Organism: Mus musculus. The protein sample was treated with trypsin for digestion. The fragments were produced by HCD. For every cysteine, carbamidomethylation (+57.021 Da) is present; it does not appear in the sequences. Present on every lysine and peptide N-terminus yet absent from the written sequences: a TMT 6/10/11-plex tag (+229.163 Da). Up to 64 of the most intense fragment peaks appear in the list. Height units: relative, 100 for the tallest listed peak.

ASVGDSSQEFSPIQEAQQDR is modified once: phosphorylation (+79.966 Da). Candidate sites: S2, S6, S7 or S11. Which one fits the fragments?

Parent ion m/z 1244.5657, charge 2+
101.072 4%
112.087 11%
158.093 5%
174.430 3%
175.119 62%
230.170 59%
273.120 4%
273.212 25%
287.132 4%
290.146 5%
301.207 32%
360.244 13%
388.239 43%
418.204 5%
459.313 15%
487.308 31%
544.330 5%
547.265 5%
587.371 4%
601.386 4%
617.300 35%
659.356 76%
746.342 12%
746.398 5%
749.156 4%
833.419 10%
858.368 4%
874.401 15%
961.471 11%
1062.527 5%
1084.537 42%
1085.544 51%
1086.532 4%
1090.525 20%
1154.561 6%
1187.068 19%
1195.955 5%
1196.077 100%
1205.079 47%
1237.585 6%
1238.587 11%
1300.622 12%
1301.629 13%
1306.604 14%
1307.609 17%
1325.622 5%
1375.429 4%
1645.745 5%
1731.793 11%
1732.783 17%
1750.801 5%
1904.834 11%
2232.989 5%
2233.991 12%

Take b7 at 833.419, b8 at 961.471 and b9 at 1090.525: this evidence fits S11 and not S7. S11, not S6, is consistent with b7 at 833.419, b8 at 961.471 and b9 at 1090.525. Ion(s) b2 at 388.239, b3 at 487.308 and b5 at 659.356: match for S11, no match for S2. The residue carrying it is S11: ASVGDSSQEFS(+79.97)PIQEAQQDR.

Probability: 0.99
Peak assignments:
m/z 659.356: b5
m/z 175.119: y1
m/z 230.170: cleaved tag
m/z 1085.544: y9 13C
m/z 388.239: b2
m/z 1084.537: y9
m/z 617.300: y5
m/z 301.207: b1
m/z 487.308: b3
m/z 273.212: a1
m/z 1090.525: b9
m/z 1307.609: b11-H3PO4 13C
m/z 1732.783: y15-H3PO4 13C
m/z 459.313: a3
m/z 874.401: y7
m/z 1306.604: b11-H3PO4
m/z 1301.629: y11-H3PO4 13C
m/z 360.244: a2
m/z 1300.622: y11-H3PO4
m/z 746.342: y6
m/z 961.471: b8
m/z 112.087: R-NH3 immonium
m/z 1731.793: y15-H3PO4
m/z 833.419: b7
m/z 1237.585: b10
m/z 1062.527: a9
m/z 418.204: y3
m/z 290.146: y2
m/z 158.093: y1-NH3
m/z 544.330: b4
m/z 101.072: Q immonium
m/z 273.120: y2-NH3